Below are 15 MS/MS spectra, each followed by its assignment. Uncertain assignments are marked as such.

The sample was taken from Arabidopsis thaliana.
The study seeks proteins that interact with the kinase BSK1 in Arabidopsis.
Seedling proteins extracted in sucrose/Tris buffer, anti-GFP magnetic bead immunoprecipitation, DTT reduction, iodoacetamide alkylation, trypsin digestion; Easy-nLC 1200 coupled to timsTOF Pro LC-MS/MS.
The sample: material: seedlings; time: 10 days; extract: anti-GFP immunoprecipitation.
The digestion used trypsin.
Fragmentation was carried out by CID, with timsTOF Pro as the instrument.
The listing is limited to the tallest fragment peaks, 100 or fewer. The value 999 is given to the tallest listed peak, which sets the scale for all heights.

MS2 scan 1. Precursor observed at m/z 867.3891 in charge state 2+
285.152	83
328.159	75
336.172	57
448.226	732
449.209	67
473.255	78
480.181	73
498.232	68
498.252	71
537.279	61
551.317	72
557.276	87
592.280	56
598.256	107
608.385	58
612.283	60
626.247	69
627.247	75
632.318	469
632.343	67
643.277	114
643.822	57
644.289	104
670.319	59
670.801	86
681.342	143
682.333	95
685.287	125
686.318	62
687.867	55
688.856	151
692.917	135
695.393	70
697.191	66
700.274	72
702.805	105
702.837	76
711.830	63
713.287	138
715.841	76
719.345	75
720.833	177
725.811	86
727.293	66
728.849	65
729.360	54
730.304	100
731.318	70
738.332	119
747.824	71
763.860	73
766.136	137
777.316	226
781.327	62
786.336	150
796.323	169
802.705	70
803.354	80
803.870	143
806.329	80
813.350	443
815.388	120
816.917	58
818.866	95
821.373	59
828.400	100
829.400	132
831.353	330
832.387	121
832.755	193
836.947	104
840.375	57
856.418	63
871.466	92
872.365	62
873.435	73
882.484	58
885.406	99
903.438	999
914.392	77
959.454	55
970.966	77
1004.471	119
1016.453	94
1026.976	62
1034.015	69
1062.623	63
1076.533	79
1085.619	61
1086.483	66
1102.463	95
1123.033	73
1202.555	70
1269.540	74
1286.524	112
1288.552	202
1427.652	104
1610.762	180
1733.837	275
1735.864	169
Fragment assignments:
285.15,b3+
448.23,y5+
557.28,int PSPGAF
626.25,b6-NH3+
632.32,y7+
643.28,b6+
713.29,b7-NH3+
719.35,y8+
730.30,b7+
803.35,a8+
813.35,b8-H2O+
831.35,b8+
885.41,y10-H2O+
903.44,y10+
1004.47,y11+
1102.46,b11+
1202.56,y13-H2O+
1269.54,b13-NH3+
1286.52,b13+
Putative IDs:
1. NGLDNESTPSSPSPGAFG | 90%
Share of listed intensity explained: 36%

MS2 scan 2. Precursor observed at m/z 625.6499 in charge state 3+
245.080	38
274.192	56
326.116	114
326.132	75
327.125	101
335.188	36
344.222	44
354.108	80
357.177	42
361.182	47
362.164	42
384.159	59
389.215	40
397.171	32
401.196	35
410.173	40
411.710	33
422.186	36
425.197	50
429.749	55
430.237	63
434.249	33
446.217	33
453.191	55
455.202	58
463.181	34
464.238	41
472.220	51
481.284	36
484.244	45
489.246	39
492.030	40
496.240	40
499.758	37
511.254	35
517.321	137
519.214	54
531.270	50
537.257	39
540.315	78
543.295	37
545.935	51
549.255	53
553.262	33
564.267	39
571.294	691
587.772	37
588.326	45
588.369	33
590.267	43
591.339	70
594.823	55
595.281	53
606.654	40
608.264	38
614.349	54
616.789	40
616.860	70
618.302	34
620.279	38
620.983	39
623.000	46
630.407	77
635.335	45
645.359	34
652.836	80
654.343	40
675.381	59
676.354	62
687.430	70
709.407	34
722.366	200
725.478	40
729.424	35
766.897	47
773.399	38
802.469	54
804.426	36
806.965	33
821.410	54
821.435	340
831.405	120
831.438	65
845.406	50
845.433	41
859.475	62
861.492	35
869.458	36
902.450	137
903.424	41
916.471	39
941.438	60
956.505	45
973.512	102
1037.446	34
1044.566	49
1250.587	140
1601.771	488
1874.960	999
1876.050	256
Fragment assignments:
274.19,y2+
389.22,y3+
430.24,y8++
472.22,b4+
517.32,y4+
537.26,b10++
543.30,a5+
553.26,b5-H2O+
571.29,b5+
630.41,y5+
652.84,y12++
687.43,y6+
766.90,y14++
831.41,b7+
859.48,y8+
902.45,b8+
956.51,y9-NH3+
973.51,y9+
1044.57,y10+
1601.77,b15+
1874.96,precursor+
Putative IDs:
1. ARDEVPYANGN[+0.9840]GLKDVR | 98%
Share of listed intensity explained: 43%

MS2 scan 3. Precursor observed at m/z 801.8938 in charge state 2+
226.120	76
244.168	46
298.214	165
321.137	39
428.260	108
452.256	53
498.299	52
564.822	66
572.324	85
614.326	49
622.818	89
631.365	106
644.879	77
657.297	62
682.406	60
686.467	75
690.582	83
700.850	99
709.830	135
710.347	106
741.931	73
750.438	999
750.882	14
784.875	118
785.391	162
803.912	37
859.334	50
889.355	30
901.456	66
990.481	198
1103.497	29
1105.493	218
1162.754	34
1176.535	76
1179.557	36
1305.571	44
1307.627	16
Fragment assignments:
298.21,b3+
498.30,b5+
631.37,y5+
709.83,y12++
710.35,b7-H2O+
990.48,y8+
1105.49,y9+
1176.54,y10+
1305.57,y11+
Putative IDs:
1. AILEADDDEELLEK | 90%
Share of listed intensity explained: 29%

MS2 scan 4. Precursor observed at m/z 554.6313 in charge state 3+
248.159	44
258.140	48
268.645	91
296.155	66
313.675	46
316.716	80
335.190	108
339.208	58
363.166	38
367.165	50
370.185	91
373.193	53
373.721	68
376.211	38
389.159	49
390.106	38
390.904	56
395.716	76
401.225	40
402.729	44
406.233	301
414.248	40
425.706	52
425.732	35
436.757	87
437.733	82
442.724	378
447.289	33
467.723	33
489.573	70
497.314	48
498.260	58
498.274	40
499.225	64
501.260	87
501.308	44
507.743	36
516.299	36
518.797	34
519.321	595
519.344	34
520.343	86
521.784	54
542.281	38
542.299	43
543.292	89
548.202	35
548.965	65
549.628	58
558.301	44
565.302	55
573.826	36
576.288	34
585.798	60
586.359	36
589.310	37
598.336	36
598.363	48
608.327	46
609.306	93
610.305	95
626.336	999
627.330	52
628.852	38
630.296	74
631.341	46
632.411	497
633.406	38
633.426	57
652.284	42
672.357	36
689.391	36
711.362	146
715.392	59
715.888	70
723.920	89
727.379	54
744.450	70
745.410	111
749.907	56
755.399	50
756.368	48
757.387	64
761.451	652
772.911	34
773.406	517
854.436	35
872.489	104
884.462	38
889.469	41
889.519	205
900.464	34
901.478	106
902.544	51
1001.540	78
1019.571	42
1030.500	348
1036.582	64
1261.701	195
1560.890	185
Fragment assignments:
248.16,y2+
313.68,b5++
335.19,y3+
373.19,int PQF
401.23,b3+
406.23,y4+
442.72,b7-NH3++
498.26,b4+
501.31,y5-H2O+
518.80,y9++
519.32,y5+
548.97,precursor-NH3+++
573.83,y10-H2O++
598.34,a5+
608.33,b5-H2O+
609.31,b5-NH3+
626.34,b5+
628.85,b10++
630.30,int PQFQE
631.34,y11++
632.41,y6+
745.41,a6+
755.40,b6-H2O+
756.37,b6-NH3+
761.45,y7+
773.41,b6+
872.49,y8-NH3+
889.52,y8+
901.48,b7+
1019.57,y9-NH3+
1030.50,b8+
1036.58,y9+
1261.70,y11+
Putative IDs:
1. [+57.0215]-TNKPQFQEIIASTK | 40%
2. TNK[+57.0215]PQFQEIIASTK | 35%
The peaks do not settle the modification site.

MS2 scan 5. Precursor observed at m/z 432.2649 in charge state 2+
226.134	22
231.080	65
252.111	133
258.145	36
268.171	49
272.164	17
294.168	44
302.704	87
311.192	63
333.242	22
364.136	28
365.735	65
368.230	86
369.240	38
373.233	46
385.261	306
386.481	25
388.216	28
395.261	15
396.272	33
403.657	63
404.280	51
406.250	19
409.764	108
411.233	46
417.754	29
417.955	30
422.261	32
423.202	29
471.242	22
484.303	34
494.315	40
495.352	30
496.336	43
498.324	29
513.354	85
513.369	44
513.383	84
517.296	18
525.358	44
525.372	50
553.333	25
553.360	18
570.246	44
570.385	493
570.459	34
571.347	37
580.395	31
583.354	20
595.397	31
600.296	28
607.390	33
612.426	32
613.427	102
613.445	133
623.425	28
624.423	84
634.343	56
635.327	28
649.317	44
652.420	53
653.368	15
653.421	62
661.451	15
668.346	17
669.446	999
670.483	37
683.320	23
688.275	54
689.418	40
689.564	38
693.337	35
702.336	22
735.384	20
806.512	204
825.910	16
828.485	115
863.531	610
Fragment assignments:
252.11,b2+
368.23,y3-NH3+
385.26,y3+
496.34,y4-NH3+
513.35,y4+
595.40,y5-NH3+
612.43,y5+
689.42,b6+
806.51,y6+
863.53,precursor+
Putative IDs:
1. GH[+57.0215]VKPIR | 50%
2. GHVK[+57.0215]PIR | 30%
3. [+57.0215]-GHVKPIR | 10%
The peaks do not settle the modification site.

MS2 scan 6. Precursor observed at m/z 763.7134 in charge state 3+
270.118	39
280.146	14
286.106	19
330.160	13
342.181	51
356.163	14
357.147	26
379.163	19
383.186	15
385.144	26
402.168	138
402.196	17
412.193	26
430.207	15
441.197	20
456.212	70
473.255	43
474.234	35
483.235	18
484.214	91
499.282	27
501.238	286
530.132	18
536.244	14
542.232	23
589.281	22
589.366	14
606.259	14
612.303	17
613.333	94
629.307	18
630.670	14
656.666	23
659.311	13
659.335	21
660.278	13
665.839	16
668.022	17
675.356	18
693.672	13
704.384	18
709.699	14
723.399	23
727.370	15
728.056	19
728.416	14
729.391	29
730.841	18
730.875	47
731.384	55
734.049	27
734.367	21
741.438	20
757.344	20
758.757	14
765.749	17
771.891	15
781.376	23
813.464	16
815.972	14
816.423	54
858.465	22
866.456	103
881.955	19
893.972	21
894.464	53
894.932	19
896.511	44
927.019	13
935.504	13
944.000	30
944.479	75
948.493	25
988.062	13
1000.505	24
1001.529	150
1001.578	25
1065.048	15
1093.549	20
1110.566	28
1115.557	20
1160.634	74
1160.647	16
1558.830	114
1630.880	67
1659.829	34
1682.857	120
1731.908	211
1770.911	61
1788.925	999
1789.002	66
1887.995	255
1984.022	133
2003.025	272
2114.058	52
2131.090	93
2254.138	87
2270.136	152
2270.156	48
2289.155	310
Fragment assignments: none
Putative IDs: no peptide assigned

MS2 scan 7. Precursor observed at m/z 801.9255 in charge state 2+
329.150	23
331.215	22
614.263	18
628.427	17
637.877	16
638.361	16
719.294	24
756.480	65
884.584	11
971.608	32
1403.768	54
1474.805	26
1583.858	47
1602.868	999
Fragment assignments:
329.15,b3+
331.22,y3+
628.43,y6+
719.29,b7+
756.48,y8+
884.58,y9+
971.61,y10+
1403.77,y14+
1474.81,y15+
1602.87,precursor+
Putative IDs:
1. [+57.0215]-AAETSDSKGAVVVGVR | 40%

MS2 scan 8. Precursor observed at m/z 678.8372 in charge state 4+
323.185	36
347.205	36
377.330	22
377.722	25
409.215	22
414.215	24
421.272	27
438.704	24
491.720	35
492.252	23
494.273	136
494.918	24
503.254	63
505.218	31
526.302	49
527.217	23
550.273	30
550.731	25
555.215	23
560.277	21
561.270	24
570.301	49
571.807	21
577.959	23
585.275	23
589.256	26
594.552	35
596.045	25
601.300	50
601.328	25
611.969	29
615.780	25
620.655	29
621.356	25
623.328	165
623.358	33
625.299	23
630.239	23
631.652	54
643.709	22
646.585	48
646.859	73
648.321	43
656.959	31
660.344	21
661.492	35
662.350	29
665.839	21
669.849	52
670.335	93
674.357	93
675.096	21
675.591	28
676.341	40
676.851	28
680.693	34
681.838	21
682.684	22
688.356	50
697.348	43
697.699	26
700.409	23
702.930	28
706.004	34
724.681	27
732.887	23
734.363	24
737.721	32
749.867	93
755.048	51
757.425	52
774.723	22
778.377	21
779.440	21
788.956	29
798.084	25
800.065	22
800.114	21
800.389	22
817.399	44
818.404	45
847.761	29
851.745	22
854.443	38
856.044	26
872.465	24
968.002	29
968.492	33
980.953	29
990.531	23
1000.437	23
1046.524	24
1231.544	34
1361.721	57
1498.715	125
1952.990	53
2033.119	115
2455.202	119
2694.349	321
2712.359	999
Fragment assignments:
347.21,y3+
494.27,y4+
615.78,y11-H2O++
623.33,y5+
676.34,b11++
697.35,b18+++
732.89,b12++
749.87,y13++
800.39,y7-NH3+
817.40,y7+
818.40,y7+ iso1
854.44,b14++
1231.54,y11-NH3+
1498.72,y13+
1952.99,b17+
2455.20,y21+
Putative IDs:
1. EKH[+57.0215]KGSFETIHIQDSTGHEFATR | 10%
2. EKHK[+57.0215]GSFETIHIQDSTGHEFATR | 10%
3. EK[+57.0215]HKGSFETIHIQDSTGHEFATR | 10%
The peaks do not settle the modification site.

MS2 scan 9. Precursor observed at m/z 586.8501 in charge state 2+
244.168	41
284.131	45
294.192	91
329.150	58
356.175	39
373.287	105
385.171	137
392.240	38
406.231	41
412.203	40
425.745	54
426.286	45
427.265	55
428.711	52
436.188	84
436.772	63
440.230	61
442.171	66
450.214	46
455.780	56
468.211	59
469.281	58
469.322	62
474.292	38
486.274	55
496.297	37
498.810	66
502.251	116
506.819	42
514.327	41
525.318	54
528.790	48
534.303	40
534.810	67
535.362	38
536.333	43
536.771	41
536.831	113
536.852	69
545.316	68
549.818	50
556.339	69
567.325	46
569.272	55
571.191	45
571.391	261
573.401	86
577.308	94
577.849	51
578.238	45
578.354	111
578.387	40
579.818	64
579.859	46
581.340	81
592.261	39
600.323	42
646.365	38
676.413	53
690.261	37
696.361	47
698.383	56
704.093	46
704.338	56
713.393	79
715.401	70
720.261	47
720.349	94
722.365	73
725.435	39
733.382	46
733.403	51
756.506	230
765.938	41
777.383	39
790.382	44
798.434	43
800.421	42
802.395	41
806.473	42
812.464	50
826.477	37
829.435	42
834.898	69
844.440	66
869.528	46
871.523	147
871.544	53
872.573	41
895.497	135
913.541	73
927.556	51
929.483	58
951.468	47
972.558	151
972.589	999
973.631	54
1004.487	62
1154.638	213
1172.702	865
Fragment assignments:
373.29,y3+
427.27,y7-H2O++
536.33,y9++
571.39,y5+
577.85,precursor-H2O++
756.51,y6+
800.42,b7+
871.52,y7+
895.50,b8-H2O+
972.56,y8+
1172.70,precursor+
Putative IDs:
1. TVTDK[+57.0215]PTLIK | 40%

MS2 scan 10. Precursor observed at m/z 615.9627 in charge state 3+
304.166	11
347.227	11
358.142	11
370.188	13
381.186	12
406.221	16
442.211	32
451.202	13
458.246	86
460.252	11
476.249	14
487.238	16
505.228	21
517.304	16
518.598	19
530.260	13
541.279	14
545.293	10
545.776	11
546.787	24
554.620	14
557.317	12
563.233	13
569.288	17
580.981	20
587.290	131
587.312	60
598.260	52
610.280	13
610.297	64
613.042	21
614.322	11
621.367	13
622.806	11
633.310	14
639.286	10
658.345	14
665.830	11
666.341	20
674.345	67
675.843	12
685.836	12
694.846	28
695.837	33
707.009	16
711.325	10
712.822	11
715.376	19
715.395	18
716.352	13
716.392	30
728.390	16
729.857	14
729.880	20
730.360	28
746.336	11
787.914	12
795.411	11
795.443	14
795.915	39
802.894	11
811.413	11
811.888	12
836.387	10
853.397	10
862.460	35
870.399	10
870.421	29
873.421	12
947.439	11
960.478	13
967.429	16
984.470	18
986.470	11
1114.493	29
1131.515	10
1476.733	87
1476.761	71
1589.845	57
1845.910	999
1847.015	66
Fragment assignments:
304.17,y2+
370.19,b3+
458.25,y4+
545.78,y9++
587.29,y5+
610.30,y10++
665.83,y11-NH3++
674.35,y11++
685.84,b11-H2O++
694.85,b11++
715.38,y6+
729.86,y12-H2O++
730.36,y12-NH3++
795.41,y13++
836.39,b14++
853.40,b7-NH3+
862.46,y7+
870.40,b7+
967.43,b8-NH3+
984.47,b8+
1114.49,b9-NH3+
1131.52,b9+
1476.73,y12+
1845.91,precursor+
Putative IDs:
1. C[+39.9949]IIEKENNFKEPGER | 40%

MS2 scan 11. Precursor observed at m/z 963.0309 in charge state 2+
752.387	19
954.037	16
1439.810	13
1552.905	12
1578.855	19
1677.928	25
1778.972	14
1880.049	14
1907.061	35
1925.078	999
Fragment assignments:
752.39,b6+
954.04,precursor-H2O++
1439.81,y12+
1552.91,y13+
1578.86,b13+
1677.93,b14+
1778.97,b15+
1925.08,precursor+
Putative IDs:
1. LC[+57.0215]VLHEK[+57.0215]TPVSEKVTK | 15%
2. LC[+57.0215]VLHEKTPVSEK[+57.0215]VTK | 15%
3. LC[+57.0215]VLHEKTPVSE[+57.0215]KVTK | 5%
The peaks do not settle the modification site.

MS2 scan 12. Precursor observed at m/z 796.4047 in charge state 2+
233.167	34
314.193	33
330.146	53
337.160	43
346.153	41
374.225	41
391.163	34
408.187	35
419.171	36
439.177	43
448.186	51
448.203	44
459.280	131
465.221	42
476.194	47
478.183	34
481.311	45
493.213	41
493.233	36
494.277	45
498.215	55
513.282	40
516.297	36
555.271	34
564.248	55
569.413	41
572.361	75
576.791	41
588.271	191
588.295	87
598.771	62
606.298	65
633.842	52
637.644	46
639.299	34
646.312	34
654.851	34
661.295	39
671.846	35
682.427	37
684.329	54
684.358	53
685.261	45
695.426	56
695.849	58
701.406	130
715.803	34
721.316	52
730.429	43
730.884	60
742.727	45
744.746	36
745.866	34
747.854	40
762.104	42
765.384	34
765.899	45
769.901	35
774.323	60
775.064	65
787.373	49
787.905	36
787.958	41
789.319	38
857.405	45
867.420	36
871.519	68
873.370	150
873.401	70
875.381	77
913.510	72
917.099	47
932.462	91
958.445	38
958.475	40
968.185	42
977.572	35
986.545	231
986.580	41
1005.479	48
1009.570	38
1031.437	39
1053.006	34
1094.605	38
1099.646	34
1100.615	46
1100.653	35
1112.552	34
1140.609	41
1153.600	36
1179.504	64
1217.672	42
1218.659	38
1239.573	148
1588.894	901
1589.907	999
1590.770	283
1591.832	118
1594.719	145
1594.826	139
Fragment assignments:
330.15,b4+
459.28,y4+
493.21,b5+
572.36,y5+
606.30,b6+
701.41,y6+
787.91,precursor-NH3++
871.52,y8+
986.55,y9+
1591.83,precursor+
Putative IDs:
1. GTNGYLDGLEIGQVR | 90%
Share of listed intensity explained: 13%; Species: Arabidopsis thaliana

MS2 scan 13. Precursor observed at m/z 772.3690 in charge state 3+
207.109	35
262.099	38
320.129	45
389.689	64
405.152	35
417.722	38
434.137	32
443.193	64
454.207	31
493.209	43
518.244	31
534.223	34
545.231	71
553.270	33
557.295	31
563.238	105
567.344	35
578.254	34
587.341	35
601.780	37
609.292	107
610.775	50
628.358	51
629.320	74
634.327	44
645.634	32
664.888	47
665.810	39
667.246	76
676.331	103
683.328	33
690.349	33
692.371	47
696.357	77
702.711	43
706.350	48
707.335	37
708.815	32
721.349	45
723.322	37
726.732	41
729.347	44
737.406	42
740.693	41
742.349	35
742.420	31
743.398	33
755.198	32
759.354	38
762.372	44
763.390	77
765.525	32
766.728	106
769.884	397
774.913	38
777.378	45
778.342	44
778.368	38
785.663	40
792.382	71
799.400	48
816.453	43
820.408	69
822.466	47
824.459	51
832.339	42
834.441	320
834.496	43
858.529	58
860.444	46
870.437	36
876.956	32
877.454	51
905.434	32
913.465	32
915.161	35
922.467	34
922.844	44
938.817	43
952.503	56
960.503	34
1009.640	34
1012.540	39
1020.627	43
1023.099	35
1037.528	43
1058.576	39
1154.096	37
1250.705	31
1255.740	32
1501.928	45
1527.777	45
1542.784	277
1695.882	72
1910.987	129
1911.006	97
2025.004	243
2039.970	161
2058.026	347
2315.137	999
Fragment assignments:
405.15,b3+
417.72,y7++
545.23,b5-H2O+
563.24,b5+
609.29,y5+
676.33,b6+
721.35,y12++
759.35,b7-H2O+
769.88,y13++
777.38,b7+
820.41,y14++
834.44,y7+
876.96,y15++
877.45,y15++ iso1
1910.99,y17+
2039.97,b18+
2058.03,y18+
Putative IDs:
1. PC[+57.0215]FSALTPDETYVPKAFDEK | 90%
Share of listed intensity explained: 29%; Species: Bos taurus

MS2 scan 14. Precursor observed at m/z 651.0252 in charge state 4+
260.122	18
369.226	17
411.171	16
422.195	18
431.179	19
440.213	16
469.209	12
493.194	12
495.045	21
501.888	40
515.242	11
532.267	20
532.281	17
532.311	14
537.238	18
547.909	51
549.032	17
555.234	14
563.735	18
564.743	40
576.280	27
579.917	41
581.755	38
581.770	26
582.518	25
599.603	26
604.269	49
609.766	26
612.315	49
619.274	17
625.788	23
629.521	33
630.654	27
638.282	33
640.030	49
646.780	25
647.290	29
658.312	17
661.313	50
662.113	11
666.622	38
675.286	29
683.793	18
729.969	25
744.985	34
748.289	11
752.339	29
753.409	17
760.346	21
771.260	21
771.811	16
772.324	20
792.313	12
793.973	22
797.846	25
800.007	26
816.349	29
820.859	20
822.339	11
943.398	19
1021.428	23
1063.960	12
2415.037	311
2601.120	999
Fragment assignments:
411.17,y6++
501.89,y12+++
515.24,y4-NH3+
532.27,y4+
604.27,b5+
609.77,b9-NH3++
646.78,precursor-NH3++++
661.31,y5+
666.62,y15+++
675.29,y11-NH3++
683.79,y11++
744.99,b17+++
752.34,y17+++
797.85,b12++
820.86,y13++
943.40,b7-H2O+
1063.96,y16++
2415.04,y18+
2601.12,precursor+
Putative IDs:
1. SVC[+57.0215]KEH[+57.0215]YHHAC[+57.0215]KGEC[+57.0215]EYHGR | 30%
2. SVC[+57.0215]KE[+57.0215]HYHHAC[+57.0215]KGEC[+57.0215]EYHGR | 10%
3. [+57.0215]-SVC[+57.0215]KEHYHHAC[+57.0215]KGEC[+57.0215]EYHGR | 10%
4. SVC[+57.0215]K[+57.0215]EHYHHAC[+57.0215]KGEC[+57.0215]EYHGR | 10%
The peaks do not settle the modification site.

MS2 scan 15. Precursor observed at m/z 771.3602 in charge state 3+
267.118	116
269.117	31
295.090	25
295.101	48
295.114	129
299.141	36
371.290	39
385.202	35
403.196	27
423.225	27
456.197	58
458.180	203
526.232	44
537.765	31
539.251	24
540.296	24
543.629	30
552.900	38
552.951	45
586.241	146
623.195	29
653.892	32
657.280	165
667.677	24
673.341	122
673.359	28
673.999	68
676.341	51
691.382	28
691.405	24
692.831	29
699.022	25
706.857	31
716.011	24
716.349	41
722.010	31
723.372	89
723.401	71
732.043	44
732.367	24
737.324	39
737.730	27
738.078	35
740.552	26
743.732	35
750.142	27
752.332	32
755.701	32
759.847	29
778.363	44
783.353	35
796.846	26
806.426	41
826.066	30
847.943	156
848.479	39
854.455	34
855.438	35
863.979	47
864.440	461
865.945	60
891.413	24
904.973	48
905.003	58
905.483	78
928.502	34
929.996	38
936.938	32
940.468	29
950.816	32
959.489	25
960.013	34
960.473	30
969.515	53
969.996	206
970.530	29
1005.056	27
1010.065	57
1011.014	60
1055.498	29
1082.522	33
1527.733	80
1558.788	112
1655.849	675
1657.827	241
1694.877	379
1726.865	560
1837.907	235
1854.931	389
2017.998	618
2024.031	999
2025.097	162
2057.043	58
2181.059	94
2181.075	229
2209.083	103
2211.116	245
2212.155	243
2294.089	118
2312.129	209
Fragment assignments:
267.12,a2+
295.11,b2+
458.18,b3+
526.23,int YYQA
586.24,b4+
657.28,b5+
673.34,y18+++
806.43,y7+
1082.52,y19-NH3++
1558.79,y14+
1726.87,y16+
1837.91,y17-NH3+
1854.93,y17+
2018.00,y18+
2181.06,y19+
Putative IDs:
1. MYYQAPSEFGFGKN[+0.9840]GEMVKK | 45%